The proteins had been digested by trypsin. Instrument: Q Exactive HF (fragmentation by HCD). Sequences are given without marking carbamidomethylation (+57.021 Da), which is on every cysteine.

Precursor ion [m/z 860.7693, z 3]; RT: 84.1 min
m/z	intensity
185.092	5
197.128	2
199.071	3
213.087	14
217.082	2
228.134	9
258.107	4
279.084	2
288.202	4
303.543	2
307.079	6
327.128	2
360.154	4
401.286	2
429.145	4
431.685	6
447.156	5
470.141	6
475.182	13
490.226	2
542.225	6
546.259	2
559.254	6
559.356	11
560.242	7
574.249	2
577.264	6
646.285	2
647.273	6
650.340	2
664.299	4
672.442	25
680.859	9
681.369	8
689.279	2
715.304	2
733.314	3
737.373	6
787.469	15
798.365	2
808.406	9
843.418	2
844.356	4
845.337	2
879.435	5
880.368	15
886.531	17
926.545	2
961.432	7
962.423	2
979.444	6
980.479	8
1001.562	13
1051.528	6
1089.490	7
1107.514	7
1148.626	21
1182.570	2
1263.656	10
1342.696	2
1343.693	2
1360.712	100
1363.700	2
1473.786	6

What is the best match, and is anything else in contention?
QSM(+15.99)TLSSEVQIPDFDVDLGTILR (0.99)

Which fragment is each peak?
185.092: internal PD-CO | 199.071: b2-NH3 | 213.087: internal PD | 217.082: internal SE | 228.134: internal VQ | 288.202: y2 | 360.154: internal PDF | 401.286: y3 | 447.156: b4-NH3 | 475.182: internal PDFD | 559.254: b5-H2O | 559.356: y5 | 560.242: b5-NH3 | 574.249: internal PDFDV | 577.264: b5 | 646.285: b6-H2O | 647.273: b6-NH3 | 664.299: b6 | 672.442: y6 | 680.859: y12^2 | 689.279: internal PDFDVD | 733.314: b7-H2O | 787.469: y7 | 880.368: b8 | 886.531: y8 | 961.432: b9-H2O | 962.423: b9-NH3 | 979.444: b9 | 1001.562: y9 | 1089.490: b10-H2O | 1107.514: b10 | 1148.626: y10 | 1263.656: y11 | 1342.696: y12-H2O | 1343.693: y12-NH3 | 1360.712: y12 | 1473.786: y13

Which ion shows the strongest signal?
Peak at m/z 1360.712, assigned y12: the last 12 residues (PDFDVDLGTILR), charge 1+.

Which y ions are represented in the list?
y2, y3, y5, y6, y7, y8, y9, y10, y11, y12 and y13.

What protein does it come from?
Apolipoprotein B-100 (APOB, P04114), residues 1056 to 1078.

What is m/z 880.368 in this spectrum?
m/z 880.368 is identified as b8, representing the first 8 residues (QSMTLSSE), charge 1+.